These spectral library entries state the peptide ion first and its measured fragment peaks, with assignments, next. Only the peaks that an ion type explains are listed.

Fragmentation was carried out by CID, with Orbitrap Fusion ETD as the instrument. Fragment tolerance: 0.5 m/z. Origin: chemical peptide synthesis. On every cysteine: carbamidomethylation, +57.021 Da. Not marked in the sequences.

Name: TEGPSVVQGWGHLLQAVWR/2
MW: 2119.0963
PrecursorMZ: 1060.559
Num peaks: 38
361.20 8 y2+
460.20 6 y3+
472.22 6 b5+
531.30 11 y4+
553.30 6 b6-H2O+
652.28 5 b7-H2O+
659.28 15 y5+
772.47 22 y6+
780.35 5 b8-H2O+
825.11 5 y14++
885.53 25 y7+
916.96 19 y16++
945.57 100 y17++
1010.11 5 y18++
1022.55 20 y8+
1023.57 22 b10-H2O+
1024.68 12 b10-H2O+ 13C
1051.56 31 prec-H2O++
1079.54 58 y9+
1080.54 15 y9+ 13C
1235.53 12 b12+
1265.66 22 y10+
1266.54 5 y10+ 13C
1320.63 5 a13+
1322.67 63 y11+
1323.61 15 y11+ 13C
1348.58 16 b13+
1432.74 5 y12-H2O+
1433.71 9 y12-NH3+ or a14+
1450.78 39 y12+
1451.77 11 y12+ 13C
1461.63 14 b14+
1549.76 42 y13+
1550.76 9 y13+ 13C
1589.75 11 b15+
1648.89 5 y14+
1660.74 6 b16+
1759.91 14 b17+
P(correct): 99%